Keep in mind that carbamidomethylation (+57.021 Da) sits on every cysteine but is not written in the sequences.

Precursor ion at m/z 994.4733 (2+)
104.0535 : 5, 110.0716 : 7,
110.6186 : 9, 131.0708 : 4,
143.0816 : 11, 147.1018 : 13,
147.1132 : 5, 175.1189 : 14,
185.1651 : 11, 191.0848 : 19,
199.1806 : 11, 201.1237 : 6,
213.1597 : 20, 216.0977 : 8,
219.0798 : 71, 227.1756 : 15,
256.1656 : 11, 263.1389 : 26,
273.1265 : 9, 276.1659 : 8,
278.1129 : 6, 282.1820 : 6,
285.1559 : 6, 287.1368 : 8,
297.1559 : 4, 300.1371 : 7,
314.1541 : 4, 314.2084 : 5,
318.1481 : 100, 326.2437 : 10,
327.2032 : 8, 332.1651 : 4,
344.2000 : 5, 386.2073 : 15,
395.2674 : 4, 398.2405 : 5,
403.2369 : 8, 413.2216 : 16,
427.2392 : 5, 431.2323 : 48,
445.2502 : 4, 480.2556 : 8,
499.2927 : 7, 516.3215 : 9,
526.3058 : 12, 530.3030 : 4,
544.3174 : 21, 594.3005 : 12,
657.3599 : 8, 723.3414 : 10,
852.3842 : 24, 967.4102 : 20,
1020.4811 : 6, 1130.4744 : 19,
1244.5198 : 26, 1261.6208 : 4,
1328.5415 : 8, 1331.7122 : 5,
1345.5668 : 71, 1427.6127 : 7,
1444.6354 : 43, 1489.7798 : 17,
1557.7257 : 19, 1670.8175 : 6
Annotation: y1 +R (175.12) | y2 +T (276.17) | y4 +GF (480.26) | y5 +N (594.30) | y6 +E (723.34) | y7 +E (852.38) | y8 +D (967.41) | y9 +Y (1130.47) | y10 +N (1244.52) | y11 +T (1345.57) | y12 +V (1444.64) | y13 +L (1557.73) | b2 +SM (219.08) | b3 +V (318.15) | b4 +L (431.23) | b5 +L (544.32) | y11-NH3 (1328.54) | y12-NH3 (1427.61) | b3-H2O (300.14) | b4-H2O (413.22) | b5-H2O (526.31) | a2 (191.08) | a4 (403.24) | a5 (516.32) | int(VL-CO) (185.17) | int(LL-CO) (199.18) | int(VT) (201.12) | int(VL) (213.16) | int(TN) (216.10) | int(LL) (227.18) | int(NY) (278.11) | int(LVT) (314.21) | int(VLL) (326.24) | int(MVL) (344.20) | imm. M (104.05)
Peptide: SMVLLVTNYDEENGFTR
Conf.: 0.99
Alternatives: none found
Theoretical neutral mass: 1986.9357 Da; Bonds covered: 14 of 16; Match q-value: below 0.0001; Species: Chlamydomonas reinhardtii; Stretches of unproven order: S1-M2, G14-F15

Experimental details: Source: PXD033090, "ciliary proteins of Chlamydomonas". The sample was sourced from Chlamydomonas reinhardtii. The sample: strain: 21gr (CC-1690, mt+); genotype: wild type; material: cilia. The proteins had been digested by trypsin. Setup: Q Exactive HF, HCD.